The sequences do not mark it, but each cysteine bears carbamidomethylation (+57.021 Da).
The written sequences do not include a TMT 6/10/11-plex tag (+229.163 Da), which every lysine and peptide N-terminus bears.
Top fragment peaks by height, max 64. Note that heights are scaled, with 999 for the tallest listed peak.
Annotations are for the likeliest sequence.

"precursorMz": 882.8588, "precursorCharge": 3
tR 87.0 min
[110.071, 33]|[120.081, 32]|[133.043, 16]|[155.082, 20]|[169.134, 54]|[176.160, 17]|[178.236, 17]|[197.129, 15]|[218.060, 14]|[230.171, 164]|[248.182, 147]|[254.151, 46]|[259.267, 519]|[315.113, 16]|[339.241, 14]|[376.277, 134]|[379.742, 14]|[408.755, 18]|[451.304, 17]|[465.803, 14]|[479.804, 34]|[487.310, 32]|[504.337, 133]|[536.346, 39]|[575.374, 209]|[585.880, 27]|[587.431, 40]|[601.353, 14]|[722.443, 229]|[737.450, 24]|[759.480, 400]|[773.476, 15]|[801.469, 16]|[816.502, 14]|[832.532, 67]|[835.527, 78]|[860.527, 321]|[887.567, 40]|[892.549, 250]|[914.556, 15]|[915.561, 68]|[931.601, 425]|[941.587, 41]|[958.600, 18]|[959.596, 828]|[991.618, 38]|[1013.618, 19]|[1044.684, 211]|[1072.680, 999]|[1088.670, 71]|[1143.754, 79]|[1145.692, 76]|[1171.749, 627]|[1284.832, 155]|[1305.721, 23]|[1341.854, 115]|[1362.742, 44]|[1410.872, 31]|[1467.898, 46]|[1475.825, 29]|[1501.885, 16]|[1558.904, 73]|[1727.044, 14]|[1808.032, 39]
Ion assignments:
1072.68	b6
959.60	b5
1171.75	b7
931.60	a5
759.48	b3
860.53	b4
892.55	y6
722.44	y4
1044.68	a6
575.37	y3
230.17	whole tag
1284.83	b8
376.28	y1
504.34	y2
1341.85	b9
1143.75	a7
835.53	y5
1145.69	y9
1558.90	b11
1088.67	y8
832.53	a4
169.13	internal-PV-CO
254.15	internal-GPV
1362.74	y11
941.59	b5-H2O
587.43	b1
991.62	y7
120.08	immonium F
487.31	y2-NH3
1475.83	y12
1305.72	y10
155.08	internal-GP
315.11	internal-CGP
1501.89	b10
133.04	immonium C(cam)
197.13	internal-PV
218.06	internal-GC
Match: KGDTVIVLGCGPVGLFAQK, confident
Elemental formula: C112[13C]12H207N26[15N]3O31S; Calculated monoisotopic mass: 2645.5547 Da; Share of listed intensity explained: 83%; Cleavages seen: 17 of 18; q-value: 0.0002; Source protein: Uncharacterized zinc-type alcohol dehydrogenase-like protein AdhB (adhB, O06012); Organism: Bacillus subtilis; Observed mass: 2645.555 Da

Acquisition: In terms of species, the sample is from Bacillus subtilis PY79. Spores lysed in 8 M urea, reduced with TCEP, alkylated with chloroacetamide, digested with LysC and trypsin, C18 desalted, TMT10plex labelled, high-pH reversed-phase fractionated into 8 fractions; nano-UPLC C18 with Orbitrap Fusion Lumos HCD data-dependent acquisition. Experimental condition: strain: PY79; material: mature spores; extract: high pH reversed-phase peptide fraction; fraction: 8. Cleavage enzyme: trypsin.